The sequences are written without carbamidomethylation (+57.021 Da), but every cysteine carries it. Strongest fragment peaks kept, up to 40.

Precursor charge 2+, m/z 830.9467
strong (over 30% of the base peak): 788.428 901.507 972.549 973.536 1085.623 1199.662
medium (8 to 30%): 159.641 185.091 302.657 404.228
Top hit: STTTANLAIALAETGAR [90%]
Mods: none
Elemental formula: C69H121N21O26
Theoretical neutral mass: 1659.8792 Da
Precursor error: -0.2 ppm
Explained intensity: 76%
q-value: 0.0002
Neutral mass: 1659.879 Da
Peak labels: 404.228 = y_4; 788.428 = y_8; 901.507 = y_9; 972.549 = y_10; 1085.623 = y_11; 1199.662 = y_12

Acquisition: The biological material was derived from Microbacterium sp. LEw-1055. Recorded for this sample: strain: Viu22. Protein cleavage by trypsin. These spectra were measured on Q Exactive HF.